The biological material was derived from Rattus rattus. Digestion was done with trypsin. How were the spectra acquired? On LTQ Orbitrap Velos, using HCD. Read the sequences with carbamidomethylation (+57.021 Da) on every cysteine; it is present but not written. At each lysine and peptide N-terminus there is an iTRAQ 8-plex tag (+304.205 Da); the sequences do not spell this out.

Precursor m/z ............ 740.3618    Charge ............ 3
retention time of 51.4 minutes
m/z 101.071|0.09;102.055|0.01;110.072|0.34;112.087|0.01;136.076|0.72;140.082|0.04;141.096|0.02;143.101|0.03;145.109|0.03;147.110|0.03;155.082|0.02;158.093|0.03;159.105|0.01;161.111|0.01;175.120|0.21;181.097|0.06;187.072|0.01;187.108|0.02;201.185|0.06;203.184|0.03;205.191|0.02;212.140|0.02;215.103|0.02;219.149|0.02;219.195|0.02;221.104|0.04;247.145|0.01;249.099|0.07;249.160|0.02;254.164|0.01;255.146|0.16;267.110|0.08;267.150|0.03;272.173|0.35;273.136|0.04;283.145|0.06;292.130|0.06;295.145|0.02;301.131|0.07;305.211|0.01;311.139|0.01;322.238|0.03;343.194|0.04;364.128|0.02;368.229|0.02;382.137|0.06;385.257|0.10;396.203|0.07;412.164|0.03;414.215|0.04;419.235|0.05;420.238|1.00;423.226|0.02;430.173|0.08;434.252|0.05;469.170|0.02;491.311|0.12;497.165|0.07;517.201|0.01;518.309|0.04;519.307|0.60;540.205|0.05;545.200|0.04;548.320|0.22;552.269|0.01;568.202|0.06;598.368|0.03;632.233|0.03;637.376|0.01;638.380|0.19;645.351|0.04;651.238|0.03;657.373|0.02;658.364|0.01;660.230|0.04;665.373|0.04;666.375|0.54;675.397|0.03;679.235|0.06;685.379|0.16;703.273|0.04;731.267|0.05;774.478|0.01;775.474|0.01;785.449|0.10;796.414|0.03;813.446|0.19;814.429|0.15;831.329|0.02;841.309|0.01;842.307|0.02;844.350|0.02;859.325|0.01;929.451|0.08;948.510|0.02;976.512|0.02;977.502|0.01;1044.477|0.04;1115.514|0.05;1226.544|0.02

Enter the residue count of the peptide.
The peptide is 15 residues long.

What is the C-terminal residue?
R, arginine.

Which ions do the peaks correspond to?
mz,ion
101.07,immonium Q
102.06,immonium E
110.07,immonium H
112.09,immonium R-NH3
136.08,immonium Y
158.09,y1-NH3
175.12,y1
187.07,AD internal
219.15,VF-CO internal
247.15,VF internal
249.10,EH-H2O internal
254.16,y2-H2O
255.15,y2-NH3
267.11,EH internal
267.15,FF-CO internal
272.17,y2
273.14,HY-CO internal
283.15,FY-CO internal
292.13,YQ internal
295.15,FF internal
301.13,HY internal
305.21,intact tag
311.14,FY internal
343.19,y5²⁺
364.13,DEH-H2O internal
368.23,y3-NH3
382.14,DEH internal
385.26,y3
412.16,EHY-H2O internal
414.22,HYI internal
420.24,b1
430.17,EHY internal
491.31,a2
497.17,DDEH internal
519.31,b2
545.20,DEHY internal
548.32,y4
638.38,a3
666.38,b3
685.38,y5
785.45,a4
796.41,y6-H2O
813.45,b4
814.43,y6
929.45,y7
948.51,a5
976.51,b5
977.50,b5 isotope
1044.48,y8
1115.51,y9
1226.54,y10-NH3

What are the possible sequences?
  DVFFYQADDEHYIPR (0.99)

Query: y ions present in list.
y1, y2, y3, y4, y5, y6, y7, y8 and y9.

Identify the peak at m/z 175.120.
m/z 175.120 corresponds to y1, i.e. the last residue (R), charge 1+.

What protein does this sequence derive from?
Tubulin gamma-1 chain (Tubg1, P83888, Rattus norvegicus), residues 49 to 63 (not unique: other genes encoding it, 2).

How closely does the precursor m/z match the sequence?
Expected m/z 740.3619; deviation -0.1 ppm.